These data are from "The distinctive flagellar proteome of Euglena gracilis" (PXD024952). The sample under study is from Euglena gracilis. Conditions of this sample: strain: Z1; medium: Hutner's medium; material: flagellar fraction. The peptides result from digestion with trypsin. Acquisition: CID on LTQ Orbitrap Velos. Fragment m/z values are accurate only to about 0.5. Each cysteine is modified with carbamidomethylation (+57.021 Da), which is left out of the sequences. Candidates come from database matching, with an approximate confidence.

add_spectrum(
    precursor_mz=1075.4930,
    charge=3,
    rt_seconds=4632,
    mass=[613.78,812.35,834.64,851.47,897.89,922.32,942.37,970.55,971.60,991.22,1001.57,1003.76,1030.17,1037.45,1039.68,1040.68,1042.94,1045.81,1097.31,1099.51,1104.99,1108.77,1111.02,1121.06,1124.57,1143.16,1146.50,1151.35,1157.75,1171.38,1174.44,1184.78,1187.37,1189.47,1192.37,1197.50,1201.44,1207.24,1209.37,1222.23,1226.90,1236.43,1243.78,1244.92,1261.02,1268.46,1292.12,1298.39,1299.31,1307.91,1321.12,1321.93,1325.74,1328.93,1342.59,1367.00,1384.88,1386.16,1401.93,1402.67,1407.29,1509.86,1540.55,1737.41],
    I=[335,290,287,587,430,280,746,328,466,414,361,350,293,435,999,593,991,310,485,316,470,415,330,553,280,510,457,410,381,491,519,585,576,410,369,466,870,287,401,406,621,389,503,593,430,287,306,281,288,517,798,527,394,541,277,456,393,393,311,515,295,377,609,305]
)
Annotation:
y8 970.55
y11 1243.78
y12 1342.59
y22^2 1187.37
y25^2 1321.12
b7 851.47
b8 922.32
b10 1151.35
b17^2 942.37
b23^2 1236.43
b26^2 1401.93
b9 or y19^2 1037.45
First choice: FFCEPGLADNAATDPFEVSDADTM[Oxidation]LAYLK
Match probability: 0.90
Modified residues: oxidation on M24
Elemental formula: C143H210N32O49S2
Share of listed intensity explained: 20%
Bonds covered: 9 of 28
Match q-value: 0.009